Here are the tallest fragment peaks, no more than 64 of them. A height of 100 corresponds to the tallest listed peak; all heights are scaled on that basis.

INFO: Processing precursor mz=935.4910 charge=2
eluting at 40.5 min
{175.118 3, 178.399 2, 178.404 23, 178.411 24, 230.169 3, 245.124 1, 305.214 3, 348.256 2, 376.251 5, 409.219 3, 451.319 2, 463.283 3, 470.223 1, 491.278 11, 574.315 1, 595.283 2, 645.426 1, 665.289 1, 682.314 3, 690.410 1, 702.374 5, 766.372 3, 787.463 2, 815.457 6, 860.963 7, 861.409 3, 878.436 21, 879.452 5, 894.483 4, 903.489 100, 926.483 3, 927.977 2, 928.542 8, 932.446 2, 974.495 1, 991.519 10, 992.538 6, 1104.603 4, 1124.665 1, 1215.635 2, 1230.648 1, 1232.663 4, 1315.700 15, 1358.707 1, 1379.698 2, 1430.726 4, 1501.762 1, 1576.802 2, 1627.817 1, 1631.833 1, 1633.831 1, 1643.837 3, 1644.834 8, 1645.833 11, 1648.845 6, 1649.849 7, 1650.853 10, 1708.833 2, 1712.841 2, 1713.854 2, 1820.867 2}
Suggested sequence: (tmtpro)-ADM(ox)QILPVSGEFSR
Reliability: secure, 99%
Error: +2.5 ppm
Bonds covered: 10 of 13
Source protein: Chondroitin sulfate synthase 1 (CHSY1, Q86X52)
Neutral mass: 1868.967 Da
Interpreted peaks: y_1 = 175.118; y_2-NH3 = 245.124; cleaved tag = 305.214; a_1 = 348.256; b_1 = 376.251; y_3 = 409.219; a_2 = 463.283; internal PVSGE = 470.223; b_2 = 491.278; b_3-CH4SO = 574.315; y_5 = 595.283; y_6-NH3 = 665.289; y_6 = 682.314; b_4-CH4SO = 702.374; b_4 = 766.372; b_5-CH4SO = 815.457; y_8-NH3 = 861.409; y_8 = 878.436; b_5 = 879.452; precursor-CH4SO^2 = 903.489; precursor-H2O^2 = 926.483; b_6-CH4SO = 928.542; y_9-NH3 = 974.495; y_9 = 991.519; b_6 = 992.538; y_10 = 1104.603; b_8-CH4SO = 1124.665; y_11-NH3 = 1215.635; y_11 = 1232.663; y_12-CH4SO = 1315.700; y_12 = 1379.698; y_13-CH4SO = 1430.726

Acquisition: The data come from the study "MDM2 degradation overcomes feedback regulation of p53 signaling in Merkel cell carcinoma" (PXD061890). The sample was sourced from Homo sapiens. Protease used: trypsin. Which instrument and fragmentation? Orbitrap Fusion Lumos and HCD.